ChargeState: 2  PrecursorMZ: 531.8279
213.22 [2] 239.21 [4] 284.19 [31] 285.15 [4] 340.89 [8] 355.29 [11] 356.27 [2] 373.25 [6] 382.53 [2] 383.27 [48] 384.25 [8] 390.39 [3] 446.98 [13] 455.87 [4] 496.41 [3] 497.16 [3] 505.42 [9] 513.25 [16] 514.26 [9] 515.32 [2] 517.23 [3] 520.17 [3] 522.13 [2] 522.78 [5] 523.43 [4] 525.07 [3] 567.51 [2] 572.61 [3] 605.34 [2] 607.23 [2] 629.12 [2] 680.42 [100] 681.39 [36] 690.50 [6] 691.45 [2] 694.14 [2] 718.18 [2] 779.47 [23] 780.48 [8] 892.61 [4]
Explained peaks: 373.25 y3 +PEK; 680.42 y6 +PPL; 340.89 y6²⁺; 779.47 y7 +V; 390.39 y7²⁺; 892.61 y8 +I; 446.98 y8²⁺; 284.19 b3 +GLI; 383.27 b4 +V; 690.50 b7 +PPL; 355.29 a4; 384.25 b4 13C; 681.39 y6 13C; 691.45 b7 13C; 780.48 y7 13C
Match: GLIVPPLPEK
P(correct): 90%
Alternative assignments: none
Mods: none
Theoretical neutral mass: 1061.6485 Da
Precursor error: -6.8 ppm
Cleavages seen: 4 of 9
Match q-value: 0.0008
Protein: Uncharacterized protein (CHLRE_06g281050v5, A8J216)
Taxon: Chlamydomonas reinhardtii
Measured neutral mass: 1061.641 Da
Order not fixed by the main ion series: G1-L2, P5-L7, P8-K10

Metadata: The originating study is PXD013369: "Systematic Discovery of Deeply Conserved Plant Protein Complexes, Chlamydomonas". In terms of species, the sample is from Chlamydomonas reinhardtii. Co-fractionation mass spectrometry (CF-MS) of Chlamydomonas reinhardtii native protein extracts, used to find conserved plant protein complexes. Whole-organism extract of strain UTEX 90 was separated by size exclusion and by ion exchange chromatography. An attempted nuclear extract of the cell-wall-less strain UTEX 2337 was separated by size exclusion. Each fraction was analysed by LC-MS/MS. Sample conditions: run type: fraction series; strain: UTEX 2337 (cell wall-less); material: whole cells; extract: nuclear extract (CelLytic PN kit); method: size exclusion fractionation (BioSep-SEC-s4000), Orbitrap Fusion; fraction: 34. Digested with trypsin. Fragment tolerance: 0.5 m/z.